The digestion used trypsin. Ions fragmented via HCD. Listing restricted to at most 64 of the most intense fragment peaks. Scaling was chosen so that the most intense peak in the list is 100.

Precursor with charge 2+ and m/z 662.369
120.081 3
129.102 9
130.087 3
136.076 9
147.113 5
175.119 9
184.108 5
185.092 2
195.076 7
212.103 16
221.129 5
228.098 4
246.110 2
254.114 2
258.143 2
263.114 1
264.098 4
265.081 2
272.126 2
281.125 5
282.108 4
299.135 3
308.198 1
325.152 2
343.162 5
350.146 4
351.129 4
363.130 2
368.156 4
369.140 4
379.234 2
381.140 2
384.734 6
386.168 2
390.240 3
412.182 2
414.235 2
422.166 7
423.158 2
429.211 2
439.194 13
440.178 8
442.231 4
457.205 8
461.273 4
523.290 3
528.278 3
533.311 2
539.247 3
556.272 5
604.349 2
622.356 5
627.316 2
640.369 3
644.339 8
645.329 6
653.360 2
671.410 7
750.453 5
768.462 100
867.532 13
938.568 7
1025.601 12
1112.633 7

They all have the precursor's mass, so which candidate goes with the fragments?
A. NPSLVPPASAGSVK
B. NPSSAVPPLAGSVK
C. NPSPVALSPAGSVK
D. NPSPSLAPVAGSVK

B
For the b and y ions, the match counts are 7 for A, 15 for B, 7 for C and 7 for D.

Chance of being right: 99%
Explained peaks: y1 = 147.113 | y4 = 390.240 | y5 = 461.273 | y7 = 671.410 | y8 = 768.462 | y8++ = 384.734 | y9 = 867.532 | y10 = 938.568 | y11 = 1025.601 | y12 = 1112.633 | b2 = 212.103 | b3 = 299.135 | b4 = 386.168 | b5 = 457.205 | b6 = 556.272 | y1-H2O = 129.102 | y1-NH3 = 130.087 | y8-H2O = 750.453 | b2-NH3 = 195.076 | b3-H2O = 281.125 | b3-NH3 = 282.108 | b4-H2O = 368.156 | b4-NH3 = 369.140 | b5-H2O = 439.194 | b5-NH3 = 440.178 | b6-NH3 = 539.247 | a2 = 184.108 | a5 = 429.211 | a6 = 528.278 | p-H2O++ = 653.360 | internal PS = 185.092 | internal SSA-H2O = 228.098 | internal SSA = 246.110 | internal PSS-H2O = 254.114 | internal SAV = 258.143 | internal PSS = 272.126 | internal PPL = 308.198 | internal PSSA = 343.162 | internal PPLA = 379.234 | internal PSSAV = 442.231 | internal PPLAGS = 523.290